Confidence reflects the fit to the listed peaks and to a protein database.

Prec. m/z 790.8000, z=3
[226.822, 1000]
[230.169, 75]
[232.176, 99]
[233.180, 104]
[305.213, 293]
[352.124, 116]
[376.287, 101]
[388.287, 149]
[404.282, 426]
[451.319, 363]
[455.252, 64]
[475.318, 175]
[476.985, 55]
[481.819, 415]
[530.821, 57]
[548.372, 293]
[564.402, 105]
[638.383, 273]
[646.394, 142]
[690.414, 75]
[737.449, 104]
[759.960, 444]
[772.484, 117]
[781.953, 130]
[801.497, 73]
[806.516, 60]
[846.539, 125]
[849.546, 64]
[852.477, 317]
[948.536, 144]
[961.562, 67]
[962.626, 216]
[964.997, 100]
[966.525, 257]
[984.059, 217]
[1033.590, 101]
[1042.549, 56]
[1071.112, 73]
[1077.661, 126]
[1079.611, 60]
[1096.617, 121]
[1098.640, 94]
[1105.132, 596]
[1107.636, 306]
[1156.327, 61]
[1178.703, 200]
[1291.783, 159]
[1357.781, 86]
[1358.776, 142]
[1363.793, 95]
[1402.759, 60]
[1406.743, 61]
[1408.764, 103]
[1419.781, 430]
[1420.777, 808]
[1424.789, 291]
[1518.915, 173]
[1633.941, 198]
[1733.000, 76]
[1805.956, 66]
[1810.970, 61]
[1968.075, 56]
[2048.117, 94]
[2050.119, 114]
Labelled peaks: y(4) 849.55, y(5) 962.63, y(5)^2 481.82, y(6) 1077.66, y(7) 1178.70, y(8) 1291.78, y(8)^2 646.39, y(11) 1518.92, y(11)^2 759.96, y(12) 1633.94, y(13) 1733.00, y(14)^2 948.54, y(15)^2 984.06, b(1) 404.28, b(2) 475.32, b(3) 638.38, b(4) 737.45, b(5) 852.48, b(7) 966.53, b(8) 1079.61, b(11) 1408.76, b(15)^2 1098.64, y(6)-NH3^2 530.82, a(1) 376.29, intact tag 305.21
Rank 1: (tmtpro)-VAYVDGGILTDLK(tmtpro)IER [confident]
Theoretical neutral mass: 2369.3815 Da | Matched intensity: 41% | Backbone bonds with an ion: 12 of 15 | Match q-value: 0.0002 | Protein match: Ribonuclease G (cafA, Q6MGS1) | Residues: 16-31 | Taxon: Bdellovibrio bacteriovorus | Observed mass: 2369.378 Da

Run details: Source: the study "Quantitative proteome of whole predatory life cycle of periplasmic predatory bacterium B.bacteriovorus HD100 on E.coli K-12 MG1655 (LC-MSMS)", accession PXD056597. Organism: Bdellovibrio bacteriovorus HD100. Sample details: strain: HD100 and K-12 MG1655; material: cell pellet; genotype: wild type; medium: Ca/HEPES buffer. The digestion used trypsin. Data were collected on Orbitrap Fusion Lumos.